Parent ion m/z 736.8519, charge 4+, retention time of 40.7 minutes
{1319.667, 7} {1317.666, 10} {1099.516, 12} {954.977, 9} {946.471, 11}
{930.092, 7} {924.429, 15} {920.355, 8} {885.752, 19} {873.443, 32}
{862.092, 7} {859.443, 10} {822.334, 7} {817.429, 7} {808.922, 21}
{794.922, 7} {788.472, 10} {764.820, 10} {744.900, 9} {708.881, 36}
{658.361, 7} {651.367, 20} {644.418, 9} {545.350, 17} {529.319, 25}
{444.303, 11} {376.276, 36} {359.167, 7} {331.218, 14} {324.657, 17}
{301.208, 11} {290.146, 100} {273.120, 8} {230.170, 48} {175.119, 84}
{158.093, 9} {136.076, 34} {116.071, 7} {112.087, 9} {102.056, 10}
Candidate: [+229.1629]-TLTVSGLREDDAEEYVC[+57.0215]ESRDDR 0.99
PTMs: a TMT 6/10/11-plex tag on the N-terminus and carbamidomethylation on C17
Monoisotopic mass: 2943.3719 Da
Mass error: +2.2 ppm
Precursor neutral mass: 2943.378 Da
Fragment assignments: 102.056 is immonium E | 112.087 is immonium R-NH3 | 136.076 is immonium Y | 158.093 is y1-NH3 | 175.119 is y1 | 230.170 is tag ion | 273.120 is y2-NH3 | 290.146 is y2 | 324.657 is y5²⁺ | 331.218 is b1 | 359.167 is internal SRD | 444.303 is b2 | 545.350 is b3 | 644.418 is b4 | 651.367 is b10²⁺ | 708.881 is b11²⁺ | 764.820 is y12²⁺ | 788.472 is b6 | 808.922 is b13²⁺ | 822.334 is y13²⁺ | 873.443 is b14²⁺ | 885.752 is b21³⁺ | 920.355 is y7-NH3 | 954.977 is b15²⁺

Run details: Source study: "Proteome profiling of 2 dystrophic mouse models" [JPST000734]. The sample was sourced from Mus musculus. The digestion used trypsin. Setup: Q Exactive, HCD.